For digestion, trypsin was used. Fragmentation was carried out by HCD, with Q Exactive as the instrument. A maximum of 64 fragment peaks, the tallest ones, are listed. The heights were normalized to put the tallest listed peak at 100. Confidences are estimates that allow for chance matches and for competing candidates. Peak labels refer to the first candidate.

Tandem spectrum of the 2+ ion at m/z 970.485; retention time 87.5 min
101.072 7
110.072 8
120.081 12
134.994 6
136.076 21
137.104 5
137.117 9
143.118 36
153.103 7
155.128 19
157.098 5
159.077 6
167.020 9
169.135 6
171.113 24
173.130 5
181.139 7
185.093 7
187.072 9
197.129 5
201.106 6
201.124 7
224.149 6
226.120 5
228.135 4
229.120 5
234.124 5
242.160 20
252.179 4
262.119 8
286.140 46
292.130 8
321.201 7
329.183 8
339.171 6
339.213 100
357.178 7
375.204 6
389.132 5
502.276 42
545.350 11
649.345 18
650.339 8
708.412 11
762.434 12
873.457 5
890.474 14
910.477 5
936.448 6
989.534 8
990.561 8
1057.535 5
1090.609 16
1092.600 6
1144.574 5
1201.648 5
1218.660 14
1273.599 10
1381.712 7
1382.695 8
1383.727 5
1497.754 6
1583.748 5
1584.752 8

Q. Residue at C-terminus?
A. Lysine, written K.

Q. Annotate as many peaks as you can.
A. 155.128 is y1; 242.160 is y2; 339.213 is y3; 502.276 is y4; 649.345 is y5; 762.434 is y6; 1090.609 is y9; 1218.660 is y10; 171.113 is b2; 286.140 is b3; 357.178 is b4; 137.117 is y1-H2O; 224.149 is y2-H2O; 321.201 is y3-H2O; 873.457 is y7-NH3; 1201.648 is y10-NH3; 153.103 is b2-H2O; 339.171 is b4-H2O; 1273.599 is b12-H2O; 1583.748 is b14-H2O; 143.118 is a2; 329.183 is a4; 157.098 is internal PS-CO; 159.077 is internal AS; 173.130 is internal TV-CO; 185.093 is internal PS; 187.072 is internal DA; 201.124 is internal TV; 228.135 is internal VQ; 229.120 is internal ID; 292.130 is internal YQ; 389.132 is internal DASD; 101.072 is imm(Q); 120.081 is imm(F); 136.076 is imm(Y); 1584.752 is b14-H2O 13C

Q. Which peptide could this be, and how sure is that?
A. GIDASDYQTVQIFYPSK(+8)
Match confidence: almost certain, 99%
Other contenders: none found